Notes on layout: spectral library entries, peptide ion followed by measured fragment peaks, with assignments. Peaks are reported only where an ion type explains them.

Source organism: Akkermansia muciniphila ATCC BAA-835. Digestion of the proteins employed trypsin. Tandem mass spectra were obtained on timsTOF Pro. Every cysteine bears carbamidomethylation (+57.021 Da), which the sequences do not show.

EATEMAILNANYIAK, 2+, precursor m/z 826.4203
218.150	6	y2
284.129	17	b3-H2O
302.132	11	b3
331.235	13	y3
349.149	5	int ANY
362.139	8	int TEM
403.179	9	a4
413.166	40	b4-H2O
431.176	47	b4
433.175	13	int ATEM
494.300	6	y4
534.222	6	a5
544.204	32	b5-H2O
562.214	47	b5
605.254	13	a6
608.338	13	y5
615.241	77	b6-H2O
633.253	100	b6
675.857	6	y12++
679.375	23	y6
718.337	5	a7
726.376	10	y13++
728.326	39	b7-H2O
746.334	33	b7
793.418	76	y7
859.417	23	b8
906.501	79	y8
1019.587	51	y9
1090.621	20	y10
1221.656	8	y11
1433.738	8	y13-H2O
1651.835	49	prec
Match confidence: high

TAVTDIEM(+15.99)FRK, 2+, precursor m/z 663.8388
272.163	1	b3
355.196	1	b4-H2O
488.230	3	b5
568.793	1	y9-H2O++
590.781	1	b10++
601.315	3	b6
631.840	7	prec-CH4SO++
726.351	7	y5
775.443	2	y6-CH4SO
839.443	7	y6
890.469	3	y7-CH4SO
954.464	6	y7
1055.512	14	y8
1154.585	15	y9
1162.568	2	b10-H2O
1225.614	6	y10
1326.666	100	prec
Match confidence: high

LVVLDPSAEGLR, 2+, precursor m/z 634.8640
213.162	9	b2
229.119	3	int LD
312.228	15	b3
328.183	8	int VLD
345.219	2	y3
365.195	3	y7++
425.309	3	b4
427.255	7	int VVLD
474.262	3	y4
540.337	11	b5
545.299	3	y5
625.865	3	prec-H2O++
626.362	4	prec-NH3++
632.344	2	y6
729.385	100	y7
844.412	50	y8
939.478	2	y9-H2O
957.498	33	y9
1056.568	17	y10
Match confidence: high

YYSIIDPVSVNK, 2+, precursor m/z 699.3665
251.102	2	int YS
261.152	8	y2
299.139	86	a2
314.206	3	int SII
327.134	40	b2
386.174	2	a3
396.153	43	b3-H2O
414.165	43	b3
429.235	5	int SIID
447.253	23	y4
477.271	5	int YSII
499.253	14	a4
509.237	39	b4-H2O
527.247	21	b4
608.830	3	y11-H2O++
609.327	3	y11-NH3++
622.317	11	b5-H2O
625.357	3	y6-H2O
626.352	5	y6-NH3
640.333	9	b5
643.375	100	y6
755.360	14	b6
758.400	76	y7
853.468	5	y8-H2O
871.488	84	y8
984.567	20	y9
1053.594	11	y10-H2O
1071.601	76	y10
1397.729	29	prec
Match confidence: high